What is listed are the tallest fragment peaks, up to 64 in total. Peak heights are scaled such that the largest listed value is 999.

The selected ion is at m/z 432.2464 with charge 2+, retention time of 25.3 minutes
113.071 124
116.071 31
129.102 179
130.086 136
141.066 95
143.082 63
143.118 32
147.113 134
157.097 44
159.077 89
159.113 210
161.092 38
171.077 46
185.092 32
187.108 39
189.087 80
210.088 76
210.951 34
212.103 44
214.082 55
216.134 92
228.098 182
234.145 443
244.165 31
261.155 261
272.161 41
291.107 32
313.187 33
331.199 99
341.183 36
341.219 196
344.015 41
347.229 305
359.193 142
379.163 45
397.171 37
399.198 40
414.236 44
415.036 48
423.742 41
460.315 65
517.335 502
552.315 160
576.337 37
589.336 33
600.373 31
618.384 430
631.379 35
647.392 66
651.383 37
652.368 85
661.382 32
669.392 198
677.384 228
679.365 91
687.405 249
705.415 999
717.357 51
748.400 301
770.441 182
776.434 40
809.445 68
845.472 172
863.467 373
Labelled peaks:
147.113 y_1
234.145 y_2
347.229 y_3
460.315 y_4
517.335 y_5
618.384 y_6
705.415 y_7
159.077 b_2
129.102 y_1-H2O
130.086 y_1-NH3
216.134 y_2-H2O
600.373 y_6-H2O
687.405 y_7-H2O
141.066 b_2-H2O
228.098 b_3-H2O
161.092 int TS-CO
171.077 int TS-H2O
189.087 int TS
272.161 int TGI
359.193 int STGI
Likeliest peptide: GTSTGIISK [secure]
Mods: none; Elemental formula: C36H66N10O14; Precursor mass error: +2.6 ppm; Cleavages seen: 7 of 8; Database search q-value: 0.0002; From protein: Serine/threonine-protein kinase MARK1 (MARK1, Q9P0L2); Taxon: Homo sapiens; Measured neutral mass: 862.478 Da

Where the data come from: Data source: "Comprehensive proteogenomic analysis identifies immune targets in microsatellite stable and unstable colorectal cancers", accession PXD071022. The sample was taken from Homo sapiens. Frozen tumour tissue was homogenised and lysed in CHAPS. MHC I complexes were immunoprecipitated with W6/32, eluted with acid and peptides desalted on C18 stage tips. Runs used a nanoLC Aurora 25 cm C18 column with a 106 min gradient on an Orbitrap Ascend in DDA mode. Recorded for this sample: material: primary tumor tissue (colon); clinical group: gastrointestinal stromal tumor; extract: HLA class I peptides (W6/32 immunoprecipitation). No protease was added before measurement. The instrument in this experiment was Orbitrap Ascend.